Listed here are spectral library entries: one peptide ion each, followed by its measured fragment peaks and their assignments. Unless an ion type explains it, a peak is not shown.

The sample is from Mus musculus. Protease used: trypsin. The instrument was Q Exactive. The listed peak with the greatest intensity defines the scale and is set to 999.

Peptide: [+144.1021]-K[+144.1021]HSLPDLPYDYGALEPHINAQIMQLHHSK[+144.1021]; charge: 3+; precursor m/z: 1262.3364
(110.071 442)[Imm-H] (145.109 321)[tag ion] (291.215 535)[y1] (326.170 113)[LPD internal] (360.235 121)[y2-H2O] (376.150 611)[PYD internal]
(378.247 999)[y2] (417.306 221)[b1] (462.245 130)[PHIN internal] (483.784 359)[b6 2+] (497.294 220)[y3-H2O] (515.306 972)[y3]
(526.372 116)[a2] (533.281 131)[PHINA internal] (540.328 259)[b7 2+] (554.366 268)[b2] (613.403 125)[a3] (623.387 458)[b3-H2O]
(641.398 353)[b3] (652.365 572)[y4] (661.340 113)[PHINAQ internal] (667.271 137)[PYDYGA internal] (701.314 115)[PDLPYD internal] (726.487 376)[a4]
(727.899 332)[b10 2+] (736.471 502)[b4-H2O] (754.481 731)[b4] (765.447 221)[y5] (837.939 192)[b12 2+] (893.511 116)[y6]
(966.561 821)[b6] (1024.550 278)[y7] (1051.646 118)[a7] (1079.646 487)[b7] (1265.691 110)[y9] (1450.770 168)[y11]
Confidence in the match: very strong

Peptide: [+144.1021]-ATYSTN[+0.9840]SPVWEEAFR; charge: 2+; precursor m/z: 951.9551
(120.081 133)[Imm-F] (136.076 197)[Imm-Y] (145.108 385)[tag ion] (158.092 122)[y1-NH3] (159.091 269)[Imm-W] (169.134 112)[PV-CO internal]
(175.119 472)[y1] (188.150 222)[a1] (197.129 119)[PV internal] (216.146 226)[b1] (299.183 82)[b2-H2O] (305.160 106)[y2-NH3]
(316.130 72)[WE internal] (317.194 229)[b2] (322.187 73)[y2] (393.223 288)[y3] (445.170 98)[WEE internal] (452.263 237)[a3]
(480.256 162)[b3] (522.268 163)[y4] (549.279 166)[b4-H2O] (567.294 93)[b4] (641.293 112)[PVWEE internal] (783.367 134)[b6]
(820.360 102)[y6-NH3] (1033.515 372)[y8] (1102.536 81)[y9-H2O] (1103.518 80)[y9-NH3] (1120.541 999)[y9] (1235.561 92)[y10]
(1423.642 65)[y12]
Confidence in the match: very strong

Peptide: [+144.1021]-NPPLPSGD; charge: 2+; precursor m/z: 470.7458
(127.050 29)[SG-H2O internal] (134.045 315)[y1] (145.061 70)[SG internal] (145.108 255)[tag ion] (157.097 218)[PS-CO internal] (167.082 116)[PS-H2O internal]
(167.118 28)[PP-CO internal] (173.056 52)[y2-H2O] (183.149 41)[PL-CO internal] (185.092 247)[PS internal] (191.066 199)[y2] (195.113 82)[PP internal]
(211.144 33)[PL internal] (224.103 131)[PSG-H2O internal] (231.157 89)[a1] (242.113 45)[PSG internal] (259.152 999)[b1] (278.098 128)[y3]
(308.197 363)[PPL internal] (356.205 241)[b2] (357.140 63)[y4-H2O] (375.151 251)[y4] (425.263 104)[a3] (453.258 82)[b3]
(492.282 54)[PPLPS internal] (538.348 161)[a4] (566.342 486)[b4] (733.403 66)[b6-NH3]
Confidence in the match: very strong